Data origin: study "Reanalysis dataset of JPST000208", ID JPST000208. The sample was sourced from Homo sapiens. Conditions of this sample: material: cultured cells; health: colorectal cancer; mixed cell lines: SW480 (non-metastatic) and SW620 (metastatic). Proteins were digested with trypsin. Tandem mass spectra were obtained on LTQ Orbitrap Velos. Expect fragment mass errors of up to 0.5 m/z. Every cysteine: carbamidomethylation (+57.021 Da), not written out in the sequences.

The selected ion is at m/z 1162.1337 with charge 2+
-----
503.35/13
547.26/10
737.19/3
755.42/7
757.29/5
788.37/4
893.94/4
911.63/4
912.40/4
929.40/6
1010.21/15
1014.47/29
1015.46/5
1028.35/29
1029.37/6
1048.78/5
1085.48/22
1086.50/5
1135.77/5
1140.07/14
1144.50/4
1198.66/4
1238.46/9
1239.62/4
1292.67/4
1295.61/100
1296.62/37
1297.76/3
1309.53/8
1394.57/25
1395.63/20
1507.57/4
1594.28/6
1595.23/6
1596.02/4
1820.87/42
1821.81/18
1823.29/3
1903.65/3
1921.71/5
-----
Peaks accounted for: 547.26 y5, 1014.47 y9, 1085.48 y10 +A, 1198.66 y11 +I, 1295.61 y12 +P, 1394.57 y13 +V, 1820.87 y17, 503.35 b5, 929.40 b9, 1028.35 b10 +V, 1238.46 b12 +PI, 1309.53 b13 +A, 912.40 b9-NH3, 1292.67 b13-NH3, 1015.46 y9 iso1, 1029.37 b10 iso1, 1086.50 y10 iso1, 1239.62 b12 iso1, 1296.62 y12 iso1, 1395.63 y13 iso1, 1821.81 y17 iso1
Proposed peptide: SSVKTPESIVPIAPELQPSTSR
Certainty: almost certain
Mods: none
Molecular formula: C101H171N27O35
Theoretical neutral mass: 2322.2431 Da
Share of listed intensity explained: 79%
Bond coverage: 7 of 21
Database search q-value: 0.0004
Source protein: Mediator of DNA damage checkpoint protein 1 (MDC1, Q14676)
Protein positions: 1563-1584
Species: Homo sapiens
Order taken from the database: S1-T5, P6-I9, P14-Q17, P18-R22